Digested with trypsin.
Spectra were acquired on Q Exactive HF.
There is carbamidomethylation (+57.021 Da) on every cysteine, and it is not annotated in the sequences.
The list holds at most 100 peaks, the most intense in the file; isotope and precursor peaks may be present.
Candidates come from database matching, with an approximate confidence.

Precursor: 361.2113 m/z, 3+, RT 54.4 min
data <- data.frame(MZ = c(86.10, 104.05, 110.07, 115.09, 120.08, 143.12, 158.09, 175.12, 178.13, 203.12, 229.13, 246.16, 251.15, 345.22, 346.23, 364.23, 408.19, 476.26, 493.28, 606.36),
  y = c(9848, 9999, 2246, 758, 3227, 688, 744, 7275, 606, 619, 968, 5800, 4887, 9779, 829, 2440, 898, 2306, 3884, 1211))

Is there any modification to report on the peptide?
No, none.

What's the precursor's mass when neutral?
M = (m/z − 1.00728) × 3 = 1080.612 Da.

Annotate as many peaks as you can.
| m/z | ion |
|---|---|
| 86.10 | Imm-L/I |
| 104.05 | Imm-M |
| 110.07 | Imm-H |
| 158.09 | y1-NH3 |
| 175.12 | y1 |
| 229.13 | y2-NH3 |
| 246.16 | y2 |
| 251.15 | b2 |
| 345.22 | y3 |
| 346.23 | y3+i |
| 364.23 | b3 |
| 476.26 | y4 |
| 493.28 | b4 |
| 606.36 | b5 |

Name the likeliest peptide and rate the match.
1. LHLELMVAR, confident

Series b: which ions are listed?
b2, b3, b4 and b5.